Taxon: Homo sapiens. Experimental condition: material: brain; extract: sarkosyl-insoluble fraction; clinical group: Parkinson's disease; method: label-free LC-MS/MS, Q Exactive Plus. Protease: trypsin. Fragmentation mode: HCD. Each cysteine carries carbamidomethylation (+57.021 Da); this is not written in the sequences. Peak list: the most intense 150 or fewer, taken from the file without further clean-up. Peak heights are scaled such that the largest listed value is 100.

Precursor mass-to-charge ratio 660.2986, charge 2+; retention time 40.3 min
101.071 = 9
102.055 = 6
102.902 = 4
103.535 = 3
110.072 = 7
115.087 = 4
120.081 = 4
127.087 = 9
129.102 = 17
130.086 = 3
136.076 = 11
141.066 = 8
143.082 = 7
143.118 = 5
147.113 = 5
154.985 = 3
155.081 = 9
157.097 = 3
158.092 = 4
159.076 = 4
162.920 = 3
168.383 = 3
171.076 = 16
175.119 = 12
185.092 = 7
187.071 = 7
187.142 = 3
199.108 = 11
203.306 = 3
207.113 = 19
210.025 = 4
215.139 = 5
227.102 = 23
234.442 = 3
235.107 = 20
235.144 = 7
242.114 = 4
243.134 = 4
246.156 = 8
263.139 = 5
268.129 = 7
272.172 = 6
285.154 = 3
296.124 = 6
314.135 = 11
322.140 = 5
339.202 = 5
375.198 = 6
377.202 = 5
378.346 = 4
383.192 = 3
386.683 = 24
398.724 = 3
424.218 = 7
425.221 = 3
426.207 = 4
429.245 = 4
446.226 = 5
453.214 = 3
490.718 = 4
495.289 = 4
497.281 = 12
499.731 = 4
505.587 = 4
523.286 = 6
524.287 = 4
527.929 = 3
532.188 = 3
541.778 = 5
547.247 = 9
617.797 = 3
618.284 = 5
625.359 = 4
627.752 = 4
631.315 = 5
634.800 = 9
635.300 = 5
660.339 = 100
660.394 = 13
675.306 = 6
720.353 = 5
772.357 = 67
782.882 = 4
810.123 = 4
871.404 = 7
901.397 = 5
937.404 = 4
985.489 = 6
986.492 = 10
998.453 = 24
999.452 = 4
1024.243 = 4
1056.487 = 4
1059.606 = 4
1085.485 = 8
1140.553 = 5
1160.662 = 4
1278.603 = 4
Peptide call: SFSPEPGAGDEAR [99%]
Precursor error: +2.8 ppm; Explained intensity: 33%; From protein: Serine/threonine-protein kinase BRSK1 (BRSK1, Q8TDC3); Location: 454-466; Precursor neutral mass: 1318.583 Da; Specificity: one end was not made by the enzyme; Order not fixed by the main ion series: S1-F2, G9-D10
Assignments: immonium E (102.055), immonium F (120.081), y1-NH3 (158.092), y1 (175.119), a2 (207.113), b2 (235.107), y2 (246.156), int. SPE-H2O (296.124), int. SPE (314.135), b3 (322.140), y3 (375.198), y8++ (386.683), y10++ (499.731), y5 (547.247), y6 (618.284), y7 (675.306), y8 (772.357), y9 (901.397), y10 (998.453), y10 M+1 (999.452), y11 (1085.485)